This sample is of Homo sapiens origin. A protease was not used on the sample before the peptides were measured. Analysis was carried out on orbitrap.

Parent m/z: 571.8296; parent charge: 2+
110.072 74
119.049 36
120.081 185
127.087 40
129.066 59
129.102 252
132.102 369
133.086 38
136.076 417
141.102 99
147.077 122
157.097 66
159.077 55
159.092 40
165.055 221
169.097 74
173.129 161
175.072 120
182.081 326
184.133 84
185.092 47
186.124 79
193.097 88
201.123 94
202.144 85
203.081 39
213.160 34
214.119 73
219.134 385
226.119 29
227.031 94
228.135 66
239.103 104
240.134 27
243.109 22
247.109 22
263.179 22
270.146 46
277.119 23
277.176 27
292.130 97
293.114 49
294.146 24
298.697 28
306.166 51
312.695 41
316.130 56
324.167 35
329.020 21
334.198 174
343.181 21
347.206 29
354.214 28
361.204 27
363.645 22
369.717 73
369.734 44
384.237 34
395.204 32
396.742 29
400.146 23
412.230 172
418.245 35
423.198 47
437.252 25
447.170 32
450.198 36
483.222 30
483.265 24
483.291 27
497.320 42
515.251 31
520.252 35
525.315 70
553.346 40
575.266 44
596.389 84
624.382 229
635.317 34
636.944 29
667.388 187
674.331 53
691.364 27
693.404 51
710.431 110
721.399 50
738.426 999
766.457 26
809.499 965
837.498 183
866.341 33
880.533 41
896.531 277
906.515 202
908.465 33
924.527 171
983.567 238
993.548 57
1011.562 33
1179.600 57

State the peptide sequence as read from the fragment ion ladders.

For precursor m/z 571.8296 and charge 2+: neutral mass 1141.645 Da.

From a start of water plus a proton (19.018), the y ions read from the C-terminal end:
y1 132.102: +113.084 = L/I
y2 219.134: +87.032 = S
y3 306.166: +87.032 = S
Delta (MH+ - last y): 836.49 = an unassigned stretch

Starting from a proton (1.007), the b series reads from the N-terminus:
b2 169.097: +168.090 = a mass that would fit A + P
b4 412.230: +243.133 = a mass that would fit D + K, or R + S
b5 525.315: +113.085 = L/I
b6 624.382: +99.067 = V
b7 738.426: +114.044 = N
b8 837.498: +99.072 = V
b9 924.527: +87.029 = S
b10 1011.562: +87.035 = S
Taking water and the last b ion from MH+ leaves 113.08 = L/I

So far the sequence reads (168.090 Da)(243.133 Da)LVNVSSL, with masses in place of the unread parts. Leu and Ile weigh the same, so both are written L.

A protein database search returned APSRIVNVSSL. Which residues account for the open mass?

168.090: AP, 168.090 by calculation
243.133: SR, 243.133 by calculation
Its calculated mass is 1141.646 Da, and the precursor gives 1141.645.

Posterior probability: 99%
Assignments: 132.102 = y1+, 141.102 = a2+, 169.097 = b2+, 201.123 = y2-H2O+, 219.134 = y2+, 228.135 = a3+, 306.166 = y3+, 312.695 = b6++, 361.204 = b7-NH3++, 369.717 = b7++, 384.237 = a4+, 395.204 = b4-NH3+, 412.230 = b4+, 497.320 = a5+, 525.315 = b5+, 553.346 = internal-PSRIV, 596.389 = a6+, 624.382 = b6+, 667.388 = internal-PSRIVN, 710.431 = a7+, 721.399 = b7-NH3+, 738.426 = b7+, 809.499 = a8+, 837.498 = b8+, 896.531 = a9+, 906.515 = b9-H2O+, 924.527 = b9+, 983.567 = a10+, 993.548 = b10-H2O+, 1011.562 = b10+